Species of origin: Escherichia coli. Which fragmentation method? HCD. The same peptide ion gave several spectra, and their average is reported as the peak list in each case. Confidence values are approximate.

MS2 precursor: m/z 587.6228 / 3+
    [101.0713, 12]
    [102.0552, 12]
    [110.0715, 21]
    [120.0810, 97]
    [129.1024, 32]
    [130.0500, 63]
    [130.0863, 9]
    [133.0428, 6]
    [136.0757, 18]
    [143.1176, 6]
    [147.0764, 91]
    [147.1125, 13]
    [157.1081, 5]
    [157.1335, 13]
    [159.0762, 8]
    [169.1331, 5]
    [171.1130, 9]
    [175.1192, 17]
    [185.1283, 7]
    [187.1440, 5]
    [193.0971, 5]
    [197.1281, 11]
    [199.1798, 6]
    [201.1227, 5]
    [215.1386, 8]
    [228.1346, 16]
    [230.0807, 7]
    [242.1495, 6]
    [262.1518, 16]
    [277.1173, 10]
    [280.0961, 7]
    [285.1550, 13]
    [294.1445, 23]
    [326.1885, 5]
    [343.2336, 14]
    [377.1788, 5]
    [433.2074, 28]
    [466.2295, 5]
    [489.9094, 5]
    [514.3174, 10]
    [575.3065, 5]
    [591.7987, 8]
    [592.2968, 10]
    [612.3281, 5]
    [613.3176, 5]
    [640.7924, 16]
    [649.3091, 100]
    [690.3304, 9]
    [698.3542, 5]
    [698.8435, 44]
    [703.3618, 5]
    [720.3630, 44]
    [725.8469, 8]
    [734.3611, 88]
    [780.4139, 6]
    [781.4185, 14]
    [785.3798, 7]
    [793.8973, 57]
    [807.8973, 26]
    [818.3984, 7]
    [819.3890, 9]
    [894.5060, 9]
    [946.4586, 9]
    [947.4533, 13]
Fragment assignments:
147.0764	y(1)
294.1445	y(2)
514.3174	b(4)
326.1885	b(5)(2+)
780.4139	b(6)
591.7987	b(9)(2+)
649.3091	b(10)(2+)
698.8435	b(11)(2+)
734.3611	b(12)(2+)
807.8973	b(13)(2+)
130.0500	y(1)-17
277.1173	y(2)-17
640.7924	b(10)-17(2+)
690.3304	b(11)-17(2+)
725.8469	b(12)-17(2+)
143.1176	int VA-28
171.1130	int VA
433.2074	int DVAF
101.0713	imm(Q)
102.0552	imm(E)
110.0715	imm(H)
120.0810	imm(F)
592.2968	b(9)(2+)+i
Possible sequences:
1. RFPLHEMRDDVAFQ, probability 0.99
Modified residues: none | Formula: C78H117N23O22S | Calculated mass: 1759.8464 Da | Matched intensity: 60% | Order taken from the database: R1-L4, M7-D9